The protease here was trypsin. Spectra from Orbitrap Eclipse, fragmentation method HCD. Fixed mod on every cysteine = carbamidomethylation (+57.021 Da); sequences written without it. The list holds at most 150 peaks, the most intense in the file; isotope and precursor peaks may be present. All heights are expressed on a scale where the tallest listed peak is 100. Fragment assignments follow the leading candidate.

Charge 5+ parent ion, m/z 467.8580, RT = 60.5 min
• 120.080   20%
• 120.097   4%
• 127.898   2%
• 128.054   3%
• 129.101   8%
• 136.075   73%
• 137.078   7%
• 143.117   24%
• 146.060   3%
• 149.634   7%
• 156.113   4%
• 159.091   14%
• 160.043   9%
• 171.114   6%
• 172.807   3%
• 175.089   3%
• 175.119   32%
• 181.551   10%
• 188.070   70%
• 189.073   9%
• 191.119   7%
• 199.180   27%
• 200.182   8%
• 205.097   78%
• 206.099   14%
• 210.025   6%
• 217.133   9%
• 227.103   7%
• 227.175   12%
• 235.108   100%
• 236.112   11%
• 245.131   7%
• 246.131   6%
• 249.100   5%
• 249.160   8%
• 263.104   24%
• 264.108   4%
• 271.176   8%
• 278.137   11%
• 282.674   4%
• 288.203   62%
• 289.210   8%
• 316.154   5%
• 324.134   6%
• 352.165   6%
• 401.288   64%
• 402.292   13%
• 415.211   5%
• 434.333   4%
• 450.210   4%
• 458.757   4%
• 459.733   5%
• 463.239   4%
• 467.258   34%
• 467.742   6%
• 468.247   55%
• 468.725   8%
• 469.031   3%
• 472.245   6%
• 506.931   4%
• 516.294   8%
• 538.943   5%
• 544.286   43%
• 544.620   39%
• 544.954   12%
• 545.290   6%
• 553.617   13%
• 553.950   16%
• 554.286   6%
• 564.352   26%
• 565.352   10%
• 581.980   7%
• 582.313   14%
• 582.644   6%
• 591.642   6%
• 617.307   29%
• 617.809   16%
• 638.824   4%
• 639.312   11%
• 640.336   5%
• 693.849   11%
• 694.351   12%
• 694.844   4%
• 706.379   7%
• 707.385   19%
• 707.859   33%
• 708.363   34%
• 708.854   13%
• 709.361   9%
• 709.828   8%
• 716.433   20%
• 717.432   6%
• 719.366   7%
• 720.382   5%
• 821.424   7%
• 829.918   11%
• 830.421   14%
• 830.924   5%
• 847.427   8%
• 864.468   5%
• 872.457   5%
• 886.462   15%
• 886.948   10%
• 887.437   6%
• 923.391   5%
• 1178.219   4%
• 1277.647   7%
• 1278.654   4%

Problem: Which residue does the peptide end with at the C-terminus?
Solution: The residue is arginine (R).

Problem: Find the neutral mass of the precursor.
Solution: 2334.254 Da = 5 × (m/z − 1.00728).

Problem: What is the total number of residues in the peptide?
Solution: The peptide has 19 residues.

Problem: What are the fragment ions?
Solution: immonium F = 120.080, immonium Y = 136.075, immonium Y isotope = 137.078, y1 = 175.119, a2 = 199.180, a2 isotope = 200.182, b2 = 227.175, y2-NH3 = 271.176, y4++ = 282.674, y2 = 288.203, y2 isotope = 289.210, y3 = 401.288, y3 isotope = 402.292, b12+++ = 472.245, b14+++ = 553.617, b14+++ isotope = 553.950, b14+++ 2nd isotope = 554.286, y4 = 564.352, y4 isotope = 565.352, b12++ = 707.859, b12++ isotope = 708.363, b14++ = 829.918, b14++ isotope = 830.421, b14++ 2nd isotope = 830.924, b7-NH3 = 847.427, b7 = 864.468, b15++ = 886.462, b11 = 1277.647, b11 isotope = 1278.654

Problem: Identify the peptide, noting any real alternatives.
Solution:
#1 ILQHKDELNADHPFIYIIR (confidence 99%)

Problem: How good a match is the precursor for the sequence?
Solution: A theoretical m/z of 467.8570 puts the error at +2.2 ppm.

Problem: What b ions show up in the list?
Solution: b2, b7, b11, b12, b14 and b15.

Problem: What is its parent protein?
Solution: Serpin B5 (SERPINB5, P36952), residues 341 to 359.

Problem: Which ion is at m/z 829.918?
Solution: At m/z 829.918: b14++, corresponding to the first 14 residues (ILQHKDELNADHPF), charge 2+.